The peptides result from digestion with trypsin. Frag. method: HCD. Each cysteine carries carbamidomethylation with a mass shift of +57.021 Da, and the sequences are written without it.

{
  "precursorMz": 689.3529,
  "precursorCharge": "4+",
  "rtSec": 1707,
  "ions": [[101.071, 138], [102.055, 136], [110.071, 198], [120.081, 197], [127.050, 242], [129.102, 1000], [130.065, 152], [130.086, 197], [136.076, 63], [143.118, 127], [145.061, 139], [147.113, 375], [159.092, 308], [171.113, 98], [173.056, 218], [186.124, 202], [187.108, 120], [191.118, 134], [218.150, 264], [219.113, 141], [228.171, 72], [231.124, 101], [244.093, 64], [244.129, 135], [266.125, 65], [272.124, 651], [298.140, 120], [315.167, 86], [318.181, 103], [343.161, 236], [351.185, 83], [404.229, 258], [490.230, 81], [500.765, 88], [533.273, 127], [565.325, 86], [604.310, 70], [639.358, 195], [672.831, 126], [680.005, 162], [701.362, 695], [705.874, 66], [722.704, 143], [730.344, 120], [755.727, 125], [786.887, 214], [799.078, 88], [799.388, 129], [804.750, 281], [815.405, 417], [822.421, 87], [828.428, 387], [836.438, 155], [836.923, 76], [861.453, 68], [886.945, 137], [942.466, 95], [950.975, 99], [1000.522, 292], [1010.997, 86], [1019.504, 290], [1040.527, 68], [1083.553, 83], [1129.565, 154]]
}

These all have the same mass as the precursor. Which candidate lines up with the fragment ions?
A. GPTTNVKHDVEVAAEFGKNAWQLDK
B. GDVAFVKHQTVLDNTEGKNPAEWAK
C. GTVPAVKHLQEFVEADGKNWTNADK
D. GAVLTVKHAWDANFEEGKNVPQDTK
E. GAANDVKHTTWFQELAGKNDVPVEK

Choice B, GDVAFVKHQTVLDNTEGKNPAEWAK.

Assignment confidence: very strong
Matched peaks: Q immonium 101.071, E immonium 102.055, H immonium 110.071, F immonium 120.081, y1-18 129.102, y1-17 130.086, int(VA-28) 143.118, a2 145.061, y1 147.113, W immonium 159.092, int(VA) 171.113, b2 173.056, int(GK) 186.124, int(AF-28) 191.118, y2 218.150, int(AF) 219.113, int(VK) 228.171, a3 244.129, int(HQ) 266.125, b3 272.124, int(PAE) 298.140, a4 315.167, int(VAF) 318.181, b4 343.161, y6^2+ 351.185, y3 404.229, b5 490.230, y9^2+ 500.765, y4 533.273, y5 604.310, b12-18^2+ 639.358, y12^2+ 672.831, y18^3+ 680.005, y6 701.362, b13^2+ 705.874, y19^3+ 722.704, y13^2+ 730.344, y20^3+ 755.727, y14^2+ 786.887, y21^3+ 804.750, y7 815.405, y22^3+ 828.428, b8-18 836.438, y23^3+ 861.453, y16^2+ 886.945, y17-17^2+ 942.466, y17^2+ 950.975, y9 1000.522, y18-17^2+ 1010.997, y18^2+ 1019.504, b10 1083.553, y10 1129.565